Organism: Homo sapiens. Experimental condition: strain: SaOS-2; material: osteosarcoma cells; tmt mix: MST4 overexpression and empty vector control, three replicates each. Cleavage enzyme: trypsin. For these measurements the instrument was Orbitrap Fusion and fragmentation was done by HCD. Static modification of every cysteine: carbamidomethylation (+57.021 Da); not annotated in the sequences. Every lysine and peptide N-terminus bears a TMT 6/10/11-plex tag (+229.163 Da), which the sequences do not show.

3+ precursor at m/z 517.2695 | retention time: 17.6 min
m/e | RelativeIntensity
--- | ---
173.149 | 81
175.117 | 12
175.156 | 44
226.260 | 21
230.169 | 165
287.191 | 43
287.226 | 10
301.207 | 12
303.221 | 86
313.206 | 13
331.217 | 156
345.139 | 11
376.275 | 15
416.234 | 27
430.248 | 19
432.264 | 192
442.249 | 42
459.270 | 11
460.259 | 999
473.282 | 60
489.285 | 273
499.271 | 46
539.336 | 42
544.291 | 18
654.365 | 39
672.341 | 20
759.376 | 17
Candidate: AENQSHDYK 0.90
Molecular formula: C61[13C]8H106N16[15N]2O22
Precursor error: -4.6 ppm
Intensity explained: 14%
Backbone bonds with an ion: 8 of 8
Species: Homo sapiens
Measured neutral mass: 1548.787 Da
Residues the ladder does not order: none
Annotated peaks: 230.169 -> whole tag, 301.207 -> b1, 376.275 -> y1, 430.248 -> b2, 539.336 -> y2, 544.291 -> b3, 654.365 -> y3, 672.341 -> b4, 759.376 -> b5